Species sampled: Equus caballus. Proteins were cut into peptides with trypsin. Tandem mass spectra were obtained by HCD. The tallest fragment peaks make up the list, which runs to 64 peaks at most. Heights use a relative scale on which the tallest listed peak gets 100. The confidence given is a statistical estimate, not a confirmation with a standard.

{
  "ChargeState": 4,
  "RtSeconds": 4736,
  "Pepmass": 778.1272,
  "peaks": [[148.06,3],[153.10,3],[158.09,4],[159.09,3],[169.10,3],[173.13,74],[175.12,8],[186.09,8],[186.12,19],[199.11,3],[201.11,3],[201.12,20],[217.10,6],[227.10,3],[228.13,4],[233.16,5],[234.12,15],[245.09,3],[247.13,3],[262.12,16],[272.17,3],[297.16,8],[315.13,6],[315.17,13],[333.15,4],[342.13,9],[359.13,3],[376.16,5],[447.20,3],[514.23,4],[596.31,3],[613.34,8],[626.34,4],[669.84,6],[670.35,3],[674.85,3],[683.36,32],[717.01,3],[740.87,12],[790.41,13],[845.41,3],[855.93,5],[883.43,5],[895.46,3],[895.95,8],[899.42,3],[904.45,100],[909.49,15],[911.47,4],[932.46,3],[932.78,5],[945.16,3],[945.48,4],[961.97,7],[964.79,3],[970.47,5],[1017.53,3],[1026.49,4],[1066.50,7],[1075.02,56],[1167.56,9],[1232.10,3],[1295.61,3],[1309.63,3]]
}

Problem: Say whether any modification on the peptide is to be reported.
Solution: No, none.

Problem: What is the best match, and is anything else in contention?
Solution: {"SLNFNAEGKPEDPMVDNWRPAQPLNNR": "99%"}

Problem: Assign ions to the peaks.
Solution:
y1-NH3: 158.09
immonium W: 159.09
int(PA): 169.10
a2: 173.13
y1: 175.12
int(NA): 186.09
int(GK): 186.12
int(PE-CO): 199.11
b2: 201.12
int(PE): 227.10
int(LN): 228.13
int(NF-CO): 234.12
int(NF): 262.12
b3-H2O: 297.16
int(NAE): 315.13
b3: 315.17
int(FNA): 333.15
int(PED): 342.13
int(NFN): 376.16
int(NFNA): 447.20
y5-NH3: 596.31
y5: 613.34
y10++: 626.34
y11-NH3++: 674.85
y11++: 683.36
y18+++: 717.01
y12++: 740.87
y13++: 790.41
y22+++: 845.41
y14++: 855.93
y23+++: 883.43
y15-H2O++: 895.46
y15-NH3++: 895.95
y15++: 904.45
y8: 909.49
y16++: 961.97
y25+++: 970.47
y17++: 1026.49
y18-NH3++: 1066.50
y18++: 1075.02
y20++: 1167.56
y21++: 1232.10

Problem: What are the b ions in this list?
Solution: b2 and b3.